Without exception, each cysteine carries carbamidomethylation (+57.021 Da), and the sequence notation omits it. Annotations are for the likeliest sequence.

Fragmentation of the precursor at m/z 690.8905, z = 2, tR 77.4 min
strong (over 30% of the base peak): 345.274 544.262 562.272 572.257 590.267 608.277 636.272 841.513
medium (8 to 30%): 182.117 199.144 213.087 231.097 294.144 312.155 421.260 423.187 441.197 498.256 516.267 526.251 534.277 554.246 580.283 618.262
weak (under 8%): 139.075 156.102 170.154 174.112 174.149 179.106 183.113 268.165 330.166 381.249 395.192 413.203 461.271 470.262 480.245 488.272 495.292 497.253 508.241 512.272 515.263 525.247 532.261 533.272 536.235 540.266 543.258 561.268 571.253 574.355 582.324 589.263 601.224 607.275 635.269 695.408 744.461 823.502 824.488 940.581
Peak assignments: {"y4": 461.27, "y5": 574.36, "y7": 744.46, "y8": 841.51, "y8 2+": 421.26, "y9": 940.58, "b3": 312.16, "b4": 441.20, "b5": 540.27, "y8-H2O": 823.50, "y8-NH3": 824.49, "b3-H2O": 294.14, "b4-H2O": 423.19, "a2": 183.11, "a4": 413.20, "a5": 512.27, "int PGI": 268.17, "int VTE": 330.17, "int PGII": 381.25, "int PGIIN": 495.29, "int PGIINS": 582.32}
Call: [Gln->pyro-Glu]-QVTEVPGIINSLK - 0.99
Elemental formula: C62H105N15O20
Theoretical neutral mass: 1379.7660 Da
Mass error: +0.3 ppm
Cleavages seen: 6 of 12
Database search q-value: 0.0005
Measured neutral mass: 1379.766 Da

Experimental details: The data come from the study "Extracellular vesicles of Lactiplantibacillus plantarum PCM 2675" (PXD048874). Conditions of this sample: organism: Lactiplantibacillus plantarum; strain: PCM 2675; material: extracellular vesicles; medium: MRS agar. Proteolysis was carried out with trypsin. The mass spectrometer used for acquisition was Q Exactive HF.